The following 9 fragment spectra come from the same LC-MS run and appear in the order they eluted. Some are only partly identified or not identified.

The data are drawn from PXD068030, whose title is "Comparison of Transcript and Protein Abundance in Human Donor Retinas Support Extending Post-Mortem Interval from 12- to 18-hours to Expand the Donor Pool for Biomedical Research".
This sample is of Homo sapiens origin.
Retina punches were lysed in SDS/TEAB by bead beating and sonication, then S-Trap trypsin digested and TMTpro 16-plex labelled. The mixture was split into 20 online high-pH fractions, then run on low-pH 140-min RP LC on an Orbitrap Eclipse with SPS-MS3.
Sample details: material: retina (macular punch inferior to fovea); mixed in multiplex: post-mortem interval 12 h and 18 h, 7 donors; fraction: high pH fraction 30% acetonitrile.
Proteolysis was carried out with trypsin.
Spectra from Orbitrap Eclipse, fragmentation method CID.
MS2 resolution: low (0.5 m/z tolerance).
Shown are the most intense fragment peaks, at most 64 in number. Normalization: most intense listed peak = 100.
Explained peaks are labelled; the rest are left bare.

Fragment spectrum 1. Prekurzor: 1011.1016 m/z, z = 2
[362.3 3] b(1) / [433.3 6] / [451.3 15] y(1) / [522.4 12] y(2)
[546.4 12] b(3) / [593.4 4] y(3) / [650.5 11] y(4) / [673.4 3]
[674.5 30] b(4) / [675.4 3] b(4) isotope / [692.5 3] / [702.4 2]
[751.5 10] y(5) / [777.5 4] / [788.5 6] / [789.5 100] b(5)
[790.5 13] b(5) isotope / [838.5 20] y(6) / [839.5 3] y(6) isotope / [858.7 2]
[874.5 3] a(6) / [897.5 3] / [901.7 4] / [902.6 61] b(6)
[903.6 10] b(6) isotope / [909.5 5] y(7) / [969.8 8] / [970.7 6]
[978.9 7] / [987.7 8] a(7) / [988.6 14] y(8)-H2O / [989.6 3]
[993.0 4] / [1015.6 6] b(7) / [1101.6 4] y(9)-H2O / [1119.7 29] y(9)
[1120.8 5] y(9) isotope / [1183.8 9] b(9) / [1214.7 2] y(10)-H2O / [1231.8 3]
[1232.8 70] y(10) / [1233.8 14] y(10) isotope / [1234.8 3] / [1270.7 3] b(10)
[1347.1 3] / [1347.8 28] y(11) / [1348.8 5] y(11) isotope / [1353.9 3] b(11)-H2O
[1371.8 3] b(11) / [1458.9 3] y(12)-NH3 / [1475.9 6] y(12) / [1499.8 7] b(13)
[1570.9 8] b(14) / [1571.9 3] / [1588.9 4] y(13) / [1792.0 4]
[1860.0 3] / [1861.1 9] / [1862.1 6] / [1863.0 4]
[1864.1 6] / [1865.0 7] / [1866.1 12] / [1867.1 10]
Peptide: [TMTpro]-GALQN[Deamidated]IIPASTGAAK[TMTpro] - 0.95
Monoisotopic mass: 2020.1814 Da

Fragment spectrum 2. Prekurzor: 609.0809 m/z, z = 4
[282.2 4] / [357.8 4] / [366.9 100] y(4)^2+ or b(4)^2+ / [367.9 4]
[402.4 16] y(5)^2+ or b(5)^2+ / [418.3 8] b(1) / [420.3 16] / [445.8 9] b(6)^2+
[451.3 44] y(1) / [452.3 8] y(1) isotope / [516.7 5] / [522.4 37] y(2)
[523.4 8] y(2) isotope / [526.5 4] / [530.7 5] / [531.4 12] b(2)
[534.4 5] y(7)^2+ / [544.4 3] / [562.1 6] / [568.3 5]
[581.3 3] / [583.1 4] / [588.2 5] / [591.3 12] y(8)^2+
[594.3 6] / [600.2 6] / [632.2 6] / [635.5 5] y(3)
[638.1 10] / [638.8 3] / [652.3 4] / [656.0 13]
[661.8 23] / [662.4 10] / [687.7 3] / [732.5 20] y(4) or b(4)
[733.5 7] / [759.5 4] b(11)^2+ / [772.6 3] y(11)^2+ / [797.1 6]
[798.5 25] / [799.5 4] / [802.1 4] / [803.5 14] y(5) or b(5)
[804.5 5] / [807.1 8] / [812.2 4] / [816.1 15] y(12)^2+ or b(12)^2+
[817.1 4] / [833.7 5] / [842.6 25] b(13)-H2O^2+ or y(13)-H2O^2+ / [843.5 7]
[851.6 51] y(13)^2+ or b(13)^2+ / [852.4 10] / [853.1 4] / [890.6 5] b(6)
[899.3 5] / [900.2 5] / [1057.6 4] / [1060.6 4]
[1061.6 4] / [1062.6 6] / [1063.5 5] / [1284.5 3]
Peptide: [TMTpro]-IISNASC[Carbamidomethyl]TTNC[Trioxidation]LAPLAK[TMTpro] - 0.85
Monoisotopic mass: 2432.2900 Da

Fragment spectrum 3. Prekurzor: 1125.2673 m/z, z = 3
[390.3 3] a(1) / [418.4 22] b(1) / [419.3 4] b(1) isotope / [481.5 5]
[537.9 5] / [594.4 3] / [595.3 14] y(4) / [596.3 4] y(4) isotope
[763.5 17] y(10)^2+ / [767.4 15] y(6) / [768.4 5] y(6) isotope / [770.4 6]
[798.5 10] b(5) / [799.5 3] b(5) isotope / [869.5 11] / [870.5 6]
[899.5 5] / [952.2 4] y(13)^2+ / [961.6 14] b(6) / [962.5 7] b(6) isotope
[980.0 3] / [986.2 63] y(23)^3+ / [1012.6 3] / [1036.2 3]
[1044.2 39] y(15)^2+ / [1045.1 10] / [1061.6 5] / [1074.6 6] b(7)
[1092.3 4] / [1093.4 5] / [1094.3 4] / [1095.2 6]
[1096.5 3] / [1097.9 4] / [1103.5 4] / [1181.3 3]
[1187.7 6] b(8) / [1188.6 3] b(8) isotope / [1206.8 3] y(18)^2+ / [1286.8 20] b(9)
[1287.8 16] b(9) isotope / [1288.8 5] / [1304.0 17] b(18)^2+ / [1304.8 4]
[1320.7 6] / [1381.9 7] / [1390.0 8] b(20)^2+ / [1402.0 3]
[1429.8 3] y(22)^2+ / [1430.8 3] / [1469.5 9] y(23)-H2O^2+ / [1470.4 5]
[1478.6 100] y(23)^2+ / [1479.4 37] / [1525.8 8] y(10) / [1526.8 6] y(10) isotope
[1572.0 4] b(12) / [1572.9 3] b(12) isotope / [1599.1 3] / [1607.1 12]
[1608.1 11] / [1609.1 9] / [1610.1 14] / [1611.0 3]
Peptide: [TMTpro]-LPPGEYILVPSTFEPNK[TMTpro]DGDFC[Carbamidomethyl]IR as its M+1 isotope - 0.99
Monoisotopic mass: 3371.7721 Da

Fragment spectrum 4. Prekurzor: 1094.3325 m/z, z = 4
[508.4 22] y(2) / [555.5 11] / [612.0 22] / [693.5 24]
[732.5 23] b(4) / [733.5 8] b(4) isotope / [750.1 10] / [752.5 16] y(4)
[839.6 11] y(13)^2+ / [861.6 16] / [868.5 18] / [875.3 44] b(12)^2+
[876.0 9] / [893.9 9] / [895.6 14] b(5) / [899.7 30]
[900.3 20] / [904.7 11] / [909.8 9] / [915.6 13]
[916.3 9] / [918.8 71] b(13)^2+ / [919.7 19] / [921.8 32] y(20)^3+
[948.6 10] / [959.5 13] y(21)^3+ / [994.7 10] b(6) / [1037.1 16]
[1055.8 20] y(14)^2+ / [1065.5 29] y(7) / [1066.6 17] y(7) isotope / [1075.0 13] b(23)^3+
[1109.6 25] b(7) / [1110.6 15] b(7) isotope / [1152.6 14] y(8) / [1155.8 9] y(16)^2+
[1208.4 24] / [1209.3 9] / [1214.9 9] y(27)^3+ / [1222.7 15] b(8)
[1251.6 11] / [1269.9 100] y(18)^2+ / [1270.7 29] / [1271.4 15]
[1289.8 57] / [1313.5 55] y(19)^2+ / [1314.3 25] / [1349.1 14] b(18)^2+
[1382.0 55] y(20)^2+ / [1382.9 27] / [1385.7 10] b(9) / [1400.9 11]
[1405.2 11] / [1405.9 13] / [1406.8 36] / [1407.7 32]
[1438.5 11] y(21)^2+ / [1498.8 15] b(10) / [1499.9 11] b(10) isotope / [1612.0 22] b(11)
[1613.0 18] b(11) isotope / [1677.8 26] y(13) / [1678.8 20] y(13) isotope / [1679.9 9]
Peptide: [TMTpro]-AQLDYVDLYLIHSPMSLK[TMTpro]PGEELSPTDEN[Deamidated]GK[TMTpro] as its M+1 isotope - 0.90
Monoisotopic mass: 4372.2970 Da

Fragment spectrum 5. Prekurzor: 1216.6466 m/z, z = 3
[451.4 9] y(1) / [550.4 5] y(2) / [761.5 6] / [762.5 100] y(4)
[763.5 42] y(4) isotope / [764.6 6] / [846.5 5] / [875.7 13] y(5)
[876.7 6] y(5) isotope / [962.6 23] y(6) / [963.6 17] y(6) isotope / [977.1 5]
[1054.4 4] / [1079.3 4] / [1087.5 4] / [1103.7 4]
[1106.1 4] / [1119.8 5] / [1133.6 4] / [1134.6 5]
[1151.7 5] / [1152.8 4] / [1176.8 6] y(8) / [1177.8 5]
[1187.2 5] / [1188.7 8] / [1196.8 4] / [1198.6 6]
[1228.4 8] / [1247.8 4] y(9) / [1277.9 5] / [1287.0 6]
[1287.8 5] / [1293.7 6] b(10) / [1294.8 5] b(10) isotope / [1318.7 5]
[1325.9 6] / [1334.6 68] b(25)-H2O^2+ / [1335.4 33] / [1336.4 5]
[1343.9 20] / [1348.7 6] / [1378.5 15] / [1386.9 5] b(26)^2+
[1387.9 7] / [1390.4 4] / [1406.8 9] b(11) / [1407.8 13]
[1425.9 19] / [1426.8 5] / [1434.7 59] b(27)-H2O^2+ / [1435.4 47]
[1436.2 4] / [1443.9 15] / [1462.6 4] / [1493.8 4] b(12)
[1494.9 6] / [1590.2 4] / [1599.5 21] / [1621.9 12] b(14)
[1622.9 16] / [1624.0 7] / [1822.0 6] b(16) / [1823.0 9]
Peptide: [TMTpro]-MPDASLTSSVLSGASLTDSTSSATLSIPDVK[TMTpro] as its M+1 isotope - 0.90
Monoisotopic mass: 3645.9156 Da

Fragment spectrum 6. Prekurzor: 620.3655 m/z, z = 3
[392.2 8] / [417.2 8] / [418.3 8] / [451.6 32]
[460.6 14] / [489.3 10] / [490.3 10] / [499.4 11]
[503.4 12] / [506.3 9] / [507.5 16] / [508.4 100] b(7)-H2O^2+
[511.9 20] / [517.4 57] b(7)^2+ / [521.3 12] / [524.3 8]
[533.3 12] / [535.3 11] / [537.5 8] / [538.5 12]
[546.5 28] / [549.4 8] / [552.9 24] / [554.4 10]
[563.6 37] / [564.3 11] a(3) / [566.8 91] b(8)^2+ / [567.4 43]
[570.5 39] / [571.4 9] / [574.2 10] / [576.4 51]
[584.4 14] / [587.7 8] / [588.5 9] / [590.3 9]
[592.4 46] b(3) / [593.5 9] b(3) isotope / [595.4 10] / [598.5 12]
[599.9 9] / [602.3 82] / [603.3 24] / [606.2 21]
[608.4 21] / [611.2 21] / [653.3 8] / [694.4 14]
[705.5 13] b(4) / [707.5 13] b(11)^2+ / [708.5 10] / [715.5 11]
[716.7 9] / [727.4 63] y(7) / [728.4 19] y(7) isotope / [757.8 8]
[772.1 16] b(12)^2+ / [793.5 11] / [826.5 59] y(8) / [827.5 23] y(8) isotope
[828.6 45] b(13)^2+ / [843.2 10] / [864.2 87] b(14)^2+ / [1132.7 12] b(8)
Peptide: [TMTpro]-ISSIQSIVPALEIAN - 0.90
Monoisotopic mass: 1858.0736 Da

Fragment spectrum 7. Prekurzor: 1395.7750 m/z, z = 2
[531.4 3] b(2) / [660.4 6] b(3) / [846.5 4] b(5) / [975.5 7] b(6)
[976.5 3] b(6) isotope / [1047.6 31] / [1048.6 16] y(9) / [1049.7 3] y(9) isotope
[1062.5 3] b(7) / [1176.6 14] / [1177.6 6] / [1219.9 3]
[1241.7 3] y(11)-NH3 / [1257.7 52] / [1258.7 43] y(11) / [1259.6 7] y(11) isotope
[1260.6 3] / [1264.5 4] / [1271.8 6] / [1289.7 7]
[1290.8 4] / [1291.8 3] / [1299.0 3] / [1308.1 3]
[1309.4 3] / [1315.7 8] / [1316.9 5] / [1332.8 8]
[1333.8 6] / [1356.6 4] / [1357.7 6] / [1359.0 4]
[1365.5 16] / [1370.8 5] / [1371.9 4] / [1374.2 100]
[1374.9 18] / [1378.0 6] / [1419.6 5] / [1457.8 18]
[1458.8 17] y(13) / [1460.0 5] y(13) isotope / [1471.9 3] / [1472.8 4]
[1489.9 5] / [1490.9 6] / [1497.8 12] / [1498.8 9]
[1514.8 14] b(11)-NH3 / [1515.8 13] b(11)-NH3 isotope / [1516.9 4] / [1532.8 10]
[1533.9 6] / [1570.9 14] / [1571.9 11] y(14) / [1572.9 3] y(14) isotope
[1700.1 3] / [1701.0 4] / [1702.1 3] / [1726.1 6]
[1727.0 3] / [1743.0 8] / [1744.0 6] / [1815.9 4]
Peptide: [TMTpro]-LLEGEESRISLPLPN[Deamidated]FSSLNLR as its M+1 isotope - 0.50; alternatively [TMTpro]-LLEGEESRISLPLPNFSSLN[Deamidated]LR as its M+1 isotope - 0.40

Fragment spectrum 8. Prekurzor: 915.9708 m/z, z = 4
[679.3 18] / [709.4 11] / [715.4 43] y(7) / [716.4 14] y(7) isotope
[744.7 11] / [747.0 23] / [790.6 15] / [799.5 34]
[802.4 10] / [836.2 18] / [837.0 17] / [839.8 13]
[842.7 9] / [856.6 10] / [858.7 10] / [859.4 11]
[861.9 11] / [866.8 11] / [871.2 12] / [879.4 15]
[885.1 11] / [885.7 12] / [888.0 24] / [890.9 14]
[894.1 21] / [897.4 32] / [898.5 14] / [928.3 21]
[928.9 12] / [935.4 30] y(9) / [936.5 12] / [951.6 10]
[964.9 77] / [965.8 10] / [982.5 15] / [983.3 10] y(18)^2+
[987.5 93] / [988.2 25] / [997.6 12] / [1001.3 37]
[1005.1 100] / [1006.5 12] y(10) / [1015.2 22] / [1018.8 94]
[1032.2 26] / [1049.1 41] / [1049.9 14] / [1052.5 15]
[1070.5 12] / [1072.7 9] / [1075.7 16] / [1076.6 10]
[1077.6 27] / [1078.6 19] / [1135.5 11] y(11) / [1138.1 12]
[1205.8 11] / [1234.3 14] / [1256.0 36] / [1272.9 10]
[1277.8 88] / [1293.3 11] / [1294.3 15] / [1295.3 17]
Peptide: [TMTpro]-LQ[Deamidated]YPELFDSLSPEAVRC[Carbamidomethyl]TIEAGYPGVLSSR as its M+1 isotope - 0.20; alternatively [TMTpro]-LQYPELFDSLSPEAVRC[Carbamidomethyl]TIEAGYPGVLSSR as its M+2 isotope - 0.10

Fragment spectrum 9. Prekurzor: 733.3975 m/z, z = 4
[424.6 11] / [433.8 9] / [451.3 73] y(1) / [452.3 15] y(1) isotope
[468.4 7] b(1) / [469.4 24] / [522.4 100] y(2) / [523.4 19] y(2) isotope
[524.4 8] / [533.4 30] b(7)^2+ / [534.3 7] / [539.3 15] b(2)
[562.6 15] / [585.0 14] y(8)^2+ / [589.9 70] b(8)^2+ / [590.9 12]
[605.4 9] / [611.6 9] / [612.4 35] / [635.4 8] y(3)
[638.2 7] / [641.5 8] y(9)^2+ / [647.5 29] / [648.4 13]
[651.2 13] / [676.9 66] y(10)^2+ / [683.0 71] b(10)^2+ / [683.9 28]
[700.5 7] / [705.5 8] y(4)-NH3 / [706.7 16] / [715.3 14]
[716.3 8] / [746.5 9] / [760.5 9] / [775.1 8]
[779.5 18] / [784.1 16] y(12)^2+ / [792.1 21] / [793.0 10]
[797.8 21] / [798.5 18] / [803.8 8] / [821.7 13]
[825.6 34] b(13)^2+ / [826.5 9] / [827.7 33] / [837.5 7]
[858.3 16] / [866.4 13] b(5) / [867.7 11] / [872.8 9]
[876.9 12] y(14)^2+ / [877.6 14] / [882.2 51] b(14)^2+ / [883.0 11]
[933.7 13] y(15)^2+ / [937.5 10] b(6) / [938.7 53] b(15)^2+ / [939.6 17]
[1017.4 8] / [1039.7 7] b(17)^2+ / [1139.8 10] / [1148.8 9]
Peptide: [TMTpro]-YAPTEAQLN[Deamidated]AVDALIDSMSLAK[TMTpro] - 0.95
Monoisotopic mass: 2929.5604 Da